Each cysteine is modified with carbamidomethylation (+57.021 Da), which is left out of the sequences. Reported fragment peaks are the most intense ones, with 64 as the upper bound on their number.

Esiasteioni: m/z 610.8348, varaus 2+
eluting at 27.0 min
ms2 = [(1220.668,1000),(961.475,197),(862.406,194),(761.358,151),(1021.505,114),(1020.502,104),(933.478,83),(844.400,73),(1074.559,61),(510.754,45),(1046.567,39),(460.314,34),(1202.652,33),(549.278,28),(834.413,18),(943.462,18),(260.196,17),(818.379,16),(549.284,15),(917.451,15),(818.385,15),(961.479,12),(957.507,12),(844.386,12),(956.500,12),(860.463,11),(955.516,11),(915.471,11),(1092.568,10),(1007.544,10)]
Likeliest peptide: GRFTSPDTVIK
Estimated confidence: 0.99
Other contenders: none
PTMs: none; Precursor mass error: -0.9 ppm; Bond coverage: 6 of 10; Protein: DUF3472 domain-containing protein (D1632_14290, A0A3M7LB49); Protein positions: 117-127; Organism: Chryseobacterium nematophagum; Precursor neutral mass: 1219.655 Da
Peak identities:
260.196	y2 +IK
460.314	y4 +TV
1007.544	y9
549.278	b5
761.358	b7 +PD
862.406	b8 +T
961.475	b9 +V
1074.559	b10 +I
844.400	b8-H2O
943.462	b9-H2O
834.413	a8
933.478	a9
1046.567	a10
1220.668	prec

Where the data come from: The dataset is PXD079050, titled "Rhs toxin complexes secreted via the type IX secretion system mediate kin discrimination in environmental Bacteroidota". Sample origin: Chryseobacterium nematophagum. Conditions of this sample: material: culture supernatant (secreted proteins); genotype: wild type; time: overnight culture; extract: TCA precipitation. Proteolytic enzyme: trypsin. Mass spectrometer used: timsTOF HT.